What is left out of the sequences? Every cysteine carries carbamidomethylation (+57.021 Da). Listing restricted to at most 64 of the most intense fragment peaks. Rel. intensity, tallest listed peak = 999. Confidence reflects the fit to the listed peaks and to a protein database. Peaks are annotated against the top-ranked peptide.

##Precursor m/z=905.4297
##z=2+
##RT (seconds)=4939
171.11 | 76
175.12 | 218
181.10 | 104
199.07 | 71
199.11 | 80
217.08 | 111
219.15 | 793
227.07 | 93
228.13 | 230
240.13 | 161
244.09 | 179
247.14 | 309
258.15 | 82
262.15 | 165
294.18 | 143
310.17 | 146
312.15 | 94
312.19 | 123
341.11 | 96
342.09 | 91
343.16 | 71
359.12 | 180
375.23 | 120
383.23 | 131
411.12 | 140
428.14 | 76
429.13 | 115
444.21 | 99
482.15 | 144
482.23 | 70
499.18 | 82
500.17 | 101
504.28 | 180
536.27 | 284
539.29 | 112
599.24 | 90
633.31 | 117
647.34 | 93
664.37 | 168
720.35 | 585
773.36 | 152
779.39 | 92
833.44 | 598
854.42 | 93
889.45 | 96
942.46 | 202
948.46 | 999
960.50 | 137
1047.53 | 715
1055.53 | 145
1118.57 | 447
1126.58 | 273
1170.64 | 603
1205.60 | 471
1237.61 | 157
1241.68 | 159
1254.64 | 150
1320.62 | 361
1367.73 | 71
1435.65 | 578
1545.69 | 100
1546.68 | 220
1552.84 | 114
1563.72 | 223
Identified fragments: 175.12 is y1 +R | 262.15 is y2 +S | 375.23 is y3 +I | 504.28 is y4 +E | 633.31 is y5 +E | 720.35 is y6 +S | 833.44 is y7 +I | 948.46 is y8 +D | 1047.53 is y9 +V | 1118.57 is y10 +A | 1205.60 is y11 +S | 1320.62 is y12 +D | 1435.65 is y13 +D | 1563.72 is y14 +Q | 247.14 is b2 +FV | 1545.69 is y14-H2O | 1546.68 is y14-NH3 | 773.36 is y14-H2O^2 | 219.15 is a2 | 171.11 is AV internal | 199.07 is SE-H2O internal | 217.08 is SE internal | 228.13 is VQ internal | 240.13 is SAV-H2O internal | 244.09 is QD internal | 258.15 is SAV internal | 343.16 is VQD internal | 359.12 is QDD internal
Sequences that fit:
#1 FVQDDSAVDISEEISR - 99%
Theoretical neutral mass: 1808.8428 Da; Backbone bonds with an ion: 14 of 15; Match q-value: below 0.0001; Organism: Cupriavidus metallidurans

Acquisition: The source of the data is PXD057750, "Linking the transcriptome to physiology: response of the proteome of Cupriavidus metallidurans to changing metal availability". The sample was obtained from Cupriavidus metallidurans CH34. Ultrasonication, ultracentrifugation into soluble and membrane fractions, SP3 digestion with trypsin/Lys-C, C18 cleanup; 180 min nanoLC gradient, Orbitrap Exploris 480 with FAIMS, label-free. Recorded for this sample: medium: Tris-buffered mineral salt medium with sodium gluconate. The sample was digested using trypsin. Instrument = Orbitrap Exploris 480; fragmentation = HCD.